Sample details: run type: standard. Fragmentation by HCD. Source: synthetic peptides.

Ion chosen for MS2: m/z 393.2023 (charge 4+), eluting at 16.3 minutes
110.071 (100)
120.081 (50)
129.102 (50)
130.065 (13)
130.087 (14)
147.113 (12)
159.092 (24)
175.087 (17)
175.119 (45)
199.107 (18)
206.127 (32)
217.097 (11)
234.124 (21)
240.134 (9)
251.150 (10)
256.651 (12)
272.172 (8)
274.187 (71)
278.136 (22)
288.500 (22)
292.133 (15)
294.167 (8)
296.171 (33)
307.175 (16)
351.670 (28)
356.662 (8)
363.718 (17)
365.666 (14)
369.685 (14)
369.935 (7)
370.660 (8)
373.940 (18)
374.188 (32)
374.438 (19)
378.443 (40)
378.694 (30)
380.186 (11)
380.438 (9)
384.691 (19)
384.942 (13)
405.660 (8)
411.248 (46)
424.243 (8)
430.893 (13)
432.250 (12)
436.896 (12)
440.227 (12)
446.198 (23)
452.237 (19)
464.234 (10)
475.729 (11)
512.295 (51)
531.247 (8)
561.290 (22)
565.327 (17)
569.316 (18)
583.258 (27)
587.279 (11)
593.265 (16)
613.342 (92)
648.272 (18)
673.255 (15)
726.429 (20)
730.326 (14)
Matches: {"NFSRSDHLTTHVR": "99%"}
Modifications: none
Molecular formula: C66H104N24O21
Interpreted peaks: Imm-H (110.071); Imm-F (120.081); y1 (175.119); y3(2+) (206.127); a2 (234.124); int(HL) (251.150); y4(2+) (256.651); y2 (274.187); y7(3+) (288.500); y5(2+) (307.175); y6(2+) (363.718); y3 (411.248); y7(2+) (432.250); y11(3+) (436.896); int(SRSD) (446.198); y4 (512.295); y5 (613.342); y6 (726.429)